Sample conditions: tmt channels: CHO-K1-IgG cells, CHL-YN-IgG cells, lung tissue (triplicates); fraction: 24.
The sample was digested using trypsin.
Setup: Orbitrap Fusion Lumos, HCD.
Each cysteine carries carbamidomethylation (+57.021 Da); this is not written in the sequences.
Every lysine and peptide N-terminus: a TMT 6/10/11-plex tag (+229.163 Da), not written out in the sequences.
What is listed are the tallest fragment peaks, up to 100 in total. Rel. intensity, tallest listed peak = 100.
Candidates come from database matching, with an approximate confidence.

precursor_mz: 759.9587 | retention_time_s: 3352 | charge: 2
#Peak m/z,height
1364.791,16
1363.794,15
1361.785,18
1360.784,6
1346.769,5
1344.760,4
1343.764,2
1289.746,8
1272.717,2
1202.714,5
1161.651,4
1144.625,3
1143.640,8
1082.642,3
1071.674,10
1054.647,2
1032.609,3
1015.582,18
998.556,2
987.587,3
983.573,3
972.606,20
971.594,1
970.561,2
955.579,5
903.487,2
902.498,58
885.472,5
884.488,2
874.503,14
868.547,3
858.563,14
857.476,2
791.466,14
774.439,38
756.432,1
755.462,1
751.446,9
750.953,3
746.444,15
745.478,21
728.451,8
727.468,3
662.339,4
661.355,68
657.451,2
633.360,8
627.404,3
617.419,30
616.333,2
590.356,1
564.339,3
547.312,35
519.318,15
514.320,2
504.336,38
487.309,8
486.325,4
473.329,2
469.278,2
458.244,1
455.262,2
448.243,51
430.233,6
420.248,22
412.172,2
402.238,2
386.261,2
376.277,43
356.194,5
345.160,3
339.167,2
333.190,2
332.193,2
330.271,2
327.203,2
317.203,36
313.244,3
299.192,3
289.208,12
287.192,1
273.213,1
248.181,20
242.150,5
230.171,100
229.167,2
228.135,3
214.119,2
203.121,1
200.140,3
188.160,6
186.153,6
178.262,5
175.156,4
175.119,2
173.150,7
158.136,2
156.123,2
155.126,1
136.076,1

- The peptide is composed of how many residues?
  It contains 9 residues.

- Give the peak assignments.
  376.28 y_1, 504.34 y_2, 617.42 y_3, 745.48 y_4, 858.56 y_5, 972.61 y_6, 1071.67 y_7, 1202.71 y_8, 317.20 b_1, 448.24 b_2, 547.31 b_3, 661.36 b_4, 774.44 b_5, 902.50 b_6, 1015.58 b_7, 1143.64 b_8, 486.33 y_2-H2O, 487.31 y_2-NH3, 727.47 y_4-H2O, 728.45 y_4-NH3, 955.58 y_6-NH3, 1054.65 y_7-NH3, 430.23 b_2-H2O, 756.43 b_5-H2O, 884.49 b_6-H2O, 885.47 b_6-NH3, 998.56 b_7-NH3, 289.21 a_1, 420.25 a_2, 519.32 a_3, 633.36 a_4, 746.44 a_5, 874.50 a_6, 987.59 a_7, 750.95 prec-H2O 2+, 751.45 prec-NH3 2+, 200.14 int(NL-CO), 214.12 int(VN), 228.14 int(NL), 242.15 int(LQ), 327.20 int(VNL), 345.16 int(MVN), 356.19 int(NLQ), 455.26 int(VNLQ), 458.24 int(MVNL), 469.28 int(NLQI), 230.17 cleaved tag

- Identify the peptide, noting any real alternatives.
  SMVNLQIQK (0.99)

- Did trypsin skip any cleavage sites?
  Missed cleavages: none.

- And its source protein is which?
  CDGSH iron-sulfur domain-containing protein 2 (I79_005223, G3H4L8), residues 36 to 44; the same sequence is also encoded elsewhere (other genes: 2).